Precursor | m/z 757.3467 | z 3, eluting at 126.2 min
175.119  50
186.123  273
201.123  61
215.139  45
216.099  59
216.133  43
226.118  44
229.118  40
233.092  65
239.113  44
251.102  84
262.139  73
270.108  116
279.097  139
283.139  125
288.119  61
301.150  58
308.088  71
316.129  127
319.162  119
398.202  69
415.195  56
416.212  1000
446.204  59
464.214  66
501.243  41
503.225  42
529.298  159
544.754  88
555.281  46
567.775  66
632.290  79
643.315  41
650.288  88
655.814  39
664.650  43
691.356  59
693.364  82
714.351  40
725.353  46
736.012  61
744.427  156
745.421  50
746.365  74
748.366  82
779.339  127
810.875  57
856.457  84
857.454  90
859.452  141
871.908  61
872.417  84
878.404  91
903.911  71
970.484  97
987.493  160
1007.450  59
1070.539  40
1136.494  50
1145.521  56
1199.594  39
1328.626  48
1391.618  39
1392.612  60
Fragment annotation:
* 416.212 = y4
* 186.123 = GK internal
* 987.493 = y9
* 529.298 = y5
* 744.427 = y7
* 859.452 = y8
* 279.097 = b2
* 316.129 = WE internal
* 779.339 = b6
* 319.162 = y3
* 270.108 = PGD internal
* 970.484 = y9-NH3
* 878.404 = b7
* 650.288 = b5
* 251.102 = a2
* 632.290 = y11++
* 746.365 = y13++
* 262.139 = y2
* 903.911 = y15++
* 398.202 = y4-H2O
* 464.214 = b4
* 567.775 = y10++
* 736.012 = parent-CH4SO+++
* 201.123 = EV-CO internal
* 1392.612 = y12
* 446.204 = b4-H2O
* 1007.450 = b8
* 301.150 = y3-H2O
* 810.875 = y14++
* 415.195 = WEV internal
* 1136.494 = b9
* 1328.626 = y12-CH4SO
* 664.650 = y17+++
* 216.133 = SK internal
* 501.243 = GKWE internal
* 229.118 = EV internal
* 714.351 = y13-CH4SO++
* 1199.594 = y11-CH4SO
Leading candidate: YDGKWEVEEM[Oxidation]QDSKLPGDK - 99%
PTMs: oxidation on M10
Chemical formula: C98H148N24O36S
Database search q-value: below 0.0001
Protein: Calnexin (canx, F1QKS4)
Residues: 108-126
Organism: Danio rerio
Observed mass: 2269.018 Da
Residues the ladder does not order: Y1-D2, G3-K4, S13-K14, D18-K19

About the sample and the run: Origin (species): Danio rerio. Proteomics of whole brain homogenates from zebrafish larvae carrying the gabra1 sa43718 nonsense allele compared with wildtype siblings. Pools of nine brains per genotype with two biological replicates were analysed to find proteins with abnormal expression after loss of gabra1 function. The sample: material: whole brain homogenate. Protein cleavage by trypsin. For these measurements the instrument was Q Exactive.